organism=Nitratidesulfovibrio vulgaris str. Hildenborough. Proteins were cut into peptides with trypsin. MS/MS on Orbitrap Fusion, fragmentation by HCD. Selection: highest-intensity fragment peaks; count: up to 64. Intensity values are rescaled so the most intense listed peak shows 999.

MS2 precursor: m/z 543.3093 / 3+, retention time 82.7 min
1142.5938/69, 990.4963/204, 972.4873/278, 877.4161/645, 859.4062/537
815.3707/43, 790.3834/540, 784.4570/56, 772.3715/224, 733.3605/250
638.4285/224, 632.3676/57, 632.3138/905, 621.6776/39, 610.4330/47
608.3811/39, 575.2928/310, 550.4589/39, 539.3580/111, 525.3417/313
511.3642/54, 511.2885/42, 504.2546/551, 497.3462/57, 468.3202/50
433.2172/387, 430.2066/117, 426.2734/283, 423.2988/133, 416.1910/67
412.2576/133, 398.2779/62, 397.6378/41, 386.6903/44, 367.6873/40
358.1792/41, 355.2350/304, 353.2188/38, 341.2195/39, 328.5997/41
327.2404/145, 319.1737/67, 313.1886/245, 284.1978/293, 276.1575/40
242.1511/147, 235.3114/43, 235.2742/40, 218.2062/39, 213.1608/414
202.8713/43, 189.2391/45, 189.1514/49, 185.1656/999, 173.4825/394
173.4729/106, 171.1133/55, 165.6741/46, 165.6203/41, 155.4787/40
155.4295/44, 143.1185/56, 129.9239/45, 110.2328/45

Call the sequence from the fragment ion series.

For the precursor at m/z 543.3093 in charge state 3+, the neutral mass is 1626.906 Da.

y series, C-terminal end first, starting from the mass of water plus a proton (19.018):
y 319.1737: +300.1559 = a stretch of undetermined residues
y 433.2172: +114.0435 = N
y 504.2546: +71.0374 = A
y 575.2928: +71.0382 = A
y 632.3138: +57.0210 = G
y 733.3605: +101.0467 = T
y 790.3834: +57.0229 = G
y 877.4161: +87.0327 = S
y 990.4963: +113.0802 = L/I
Gap between the last y ion and the whole peptide (MH+): 637.42 = a stretch of undetermined residues

Stepping through the b ions from the N-terminus, beginning from a proton (1.007):
b2 213.1608: +212.1535 = a gap that fits L/I + V (order open)
b3 284.1978: +71.0370 = A
b4 355.2350: +71.0372 = A
b5 468.3202: +113.0852 = L/I
b6 525.3417: +57.0215 = G
b7 638.4285: +113.0868 = L/I

Reading, N- to C-terminus: <212.1535>AALGLLSGTGAAN<300.1559> (unresolved stretches are given as masses). L stands for leucine or isoleucine, which have the same mass.

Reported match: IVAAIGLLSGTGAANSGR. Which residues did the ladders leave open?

Gap 212.1535 -> IV (212.152)
Gap 300.1559 -> SGR (300.155)
Peptide mass: 1626.905 Da (calculated).

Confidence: very high
Peak identities: int VA-CO 143.1185; int VA 171.1133; a2 185.1656; b2 213.1608; int VAA 242.1511; b3 284.1978; int AAIG 313.1886; y3 319.1737; a4 327.2404; b4 355.2350; y8-H2O++ 358.1792; y9-H2O++ 386.6903; y4-NH3 416.1910; y10-H2O++ 430.2066; y4 433.2172; b5 468.3202; a6 497.3462; y5 504.2546; b6 525.3417; y6 575.2928; a7 610.4330; y7 632.3138; b7 638.4285; y8 733.3605; y9-H2O 772.3715; y9 790.3834; y10-H2O 859.4062; y10 877.4161; y11-H2O 972.4873; y11 990.4963; y13-H2O 1142.5938